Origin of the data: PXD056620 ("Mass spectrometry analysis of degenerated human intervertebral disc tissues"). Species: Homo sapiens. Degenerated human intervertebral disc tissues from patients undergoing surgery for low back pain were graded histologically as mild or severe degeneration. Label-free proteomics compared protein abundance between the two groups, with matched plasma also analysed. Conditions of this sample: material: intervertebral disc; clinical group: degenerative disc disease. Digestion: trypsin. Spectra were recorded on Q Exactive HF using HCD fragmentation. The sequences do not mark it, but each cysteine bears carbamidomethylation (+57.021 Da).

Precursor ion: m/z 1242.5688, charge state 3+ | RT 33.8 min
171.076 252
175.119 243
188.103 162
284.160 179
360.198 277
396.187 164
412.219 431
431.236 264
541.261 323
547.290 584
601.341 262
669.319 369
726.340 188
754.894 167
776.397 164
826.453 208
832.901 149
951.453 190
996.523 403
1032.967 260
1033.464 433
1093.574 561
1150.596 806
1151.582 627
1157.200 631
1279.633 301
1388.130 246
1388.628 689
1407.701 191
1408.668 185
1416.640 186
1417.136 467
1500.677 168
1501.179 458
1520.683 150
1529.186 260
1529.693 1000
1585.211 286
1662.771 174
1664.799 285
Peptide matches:
1. AGEP[+15.9949]GLQGPAGPP[+15.9949]GEKGEP[+15.9949]GDDGP[+15.9949]SGAEGPP[+15.9949]GPQGLAGQR: unlikely
Precursor neutral mass: 3724.685 Da
Annotated peaks:
1150.596 → y12+
1388.628 → y29++ iso1
547.290 → y11++
1093.574 → y11+
1417.136 → y30++ iso1
1501.179 → y32++ iso1
1033.464 → y22++ iso1
412.219 → internal-P[+15.9949]GLQ
996.523 → y10+
669.319 → b7+
541.261 → b6+
1279.633 → y13+
1664.799 → y18+
360.198 → y3+
431.236 → y4+
601.341 → y6+
1032.967 → y22++
1529.186 → y33++
171.076 → internal-P[+15.9949]G
1388.130 → y29++
175.119 → y1+
826.453 → y8+
1407.701 → y15+
951.453 → b11+
726.340 → b8+
1416.640 → y30++
284.160 → internal-P[+15.9949]GL
1500.677 → y32++
396.187 → internal-P[+15.9949]GPQ
1520.683 → y33-NH3++
832.901 → y18++